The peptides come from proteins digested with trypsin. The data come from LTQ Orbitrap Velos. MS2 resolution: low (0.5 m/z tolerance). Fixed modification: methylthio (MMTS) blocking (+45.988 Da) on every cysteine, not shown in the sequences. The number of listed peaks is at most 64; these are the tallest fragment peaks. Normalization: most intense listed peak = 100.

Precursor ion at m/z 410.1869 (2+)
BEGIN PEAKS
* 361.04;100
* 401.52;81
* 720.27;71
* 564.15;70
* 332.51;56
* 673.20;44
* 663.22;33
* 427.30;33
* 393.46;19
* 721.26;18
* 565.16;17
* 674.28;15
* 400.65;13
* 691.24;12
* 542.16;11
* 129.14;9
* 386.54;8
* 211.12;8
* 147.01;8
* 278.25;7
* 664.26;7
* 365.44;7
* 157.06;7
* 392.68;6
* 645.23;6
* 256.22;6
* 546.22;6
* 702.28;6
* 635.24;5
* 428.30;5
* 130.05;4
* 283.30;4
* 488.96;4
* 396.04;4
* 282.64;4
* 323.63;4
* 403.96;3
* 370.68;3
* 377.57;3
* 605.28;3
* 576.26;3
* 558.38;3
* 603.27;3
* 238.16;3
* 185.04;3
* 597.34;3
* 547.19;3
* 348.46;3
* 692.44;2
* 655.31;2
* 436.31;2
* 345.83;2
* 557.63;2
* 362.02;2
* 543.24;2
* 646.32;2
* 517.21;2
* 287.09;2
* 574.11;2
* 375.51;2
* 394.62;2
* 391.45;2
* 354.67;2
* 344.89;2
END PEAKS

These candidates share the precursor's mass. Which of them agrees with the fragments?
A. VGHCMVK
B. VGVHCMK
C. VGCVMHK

Final answer: B, VGVHCMK. Totals of matched b and y ions: 9 for A, 14 for B and 7 for C.

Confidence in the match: high
Assignments: {"129.14": "a(2) or y(1)-H2O", "147.01": "y(1)", "157.06": "b(2)", "238.16": "b(3)-H2O", "256.22": "b(3)", "278.25": "y(2)", "332.51": "y(5)(2+)", "361.04": "y(6)(2+)", "401.52": "p-H2O(2+)", "427.30": "y(3)", "428.30": "y(3) M+1", "542.16": "b(5)", "543.24": "b(5) M+1", "564.15": "y(4)", "565.16": "y(4) M+1", "655.31": "b(6)-H2O", "663.22": "y(5)", "664.26": "y(5) M+1", "673.20": "b(6)", "674.28": "b(6) M+1", "702.28": "y(6)-H2O", "720.27": "y(6)", "721.26": "y(6) M+1"}